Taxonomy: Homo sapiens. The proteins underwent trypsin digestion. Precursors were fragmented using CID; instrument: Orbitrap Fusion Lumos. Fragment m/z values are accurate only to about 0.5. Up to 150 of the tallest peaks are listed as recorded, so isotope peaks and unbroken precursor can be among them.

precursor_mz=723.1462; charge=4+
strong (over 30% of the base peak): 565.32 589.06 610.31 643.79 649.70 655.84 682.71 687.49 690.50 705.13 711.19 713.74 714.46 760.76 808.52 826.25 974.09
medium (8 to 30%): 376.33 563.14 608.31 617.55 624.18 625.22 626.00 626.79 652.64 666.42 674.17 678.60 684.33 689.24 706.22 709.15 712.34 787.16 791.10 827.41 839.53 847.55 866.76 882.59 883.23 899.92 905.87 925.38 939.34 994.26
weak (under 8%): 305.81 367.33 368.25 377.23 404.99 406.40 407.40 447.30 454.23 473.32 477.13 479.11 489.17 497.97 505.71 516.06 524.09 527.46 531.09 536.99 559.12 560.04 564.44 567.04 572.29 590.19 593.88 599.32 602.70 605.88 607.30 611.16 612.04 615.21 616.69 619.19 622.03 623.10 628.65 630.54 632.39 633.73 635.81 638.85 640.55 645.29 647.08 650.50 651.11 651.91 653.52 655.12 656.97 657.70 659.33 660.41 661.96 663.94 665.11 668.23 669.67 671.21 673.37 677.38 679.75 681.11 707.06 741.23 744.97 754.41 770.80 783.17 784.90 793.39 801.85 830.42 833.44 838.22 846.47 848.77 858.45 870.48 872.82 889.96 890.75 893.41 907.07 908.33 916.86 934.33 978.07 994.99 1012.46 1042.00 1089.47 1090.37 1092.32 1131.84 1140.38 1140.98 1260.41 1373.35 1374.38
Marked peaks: y6 610.31, y7 +T 711.19, y8 +D 826.25, y9 +V 925.38, y10 +S 1012.46, y13^2+ +IAL 655.84, y14^2+ +V 705.13, b10^2+ 791.10, b11^2+ +I 847.55, b13^2+ +AL 939.34, y10-H2O 994.26, b14-H2O^2+ 974.09, y11^2+ or b5^2+ 563.14, b12^2+ or y18^2+ 882.59, y6 13C 611.16, y7 13C 712.34, y8 13C 827.41
Suggested sequence: [TMT6plex]-IK[TMT6plex]T[Phospho]EDGEGIVIALSVDTPPAAVR - 0.98
Formula: C119[13C]8H216N29[15N]2O42P | Mass error: -3.8 ppm | Explained intensity: 22% | Cleavages seen: 8 of 22 | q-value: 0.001 | Protein's organism: Homo sapiens | Observed mass: 2888.556 Da | Order taken from the database: I1-I9, A12-L13, P18-R23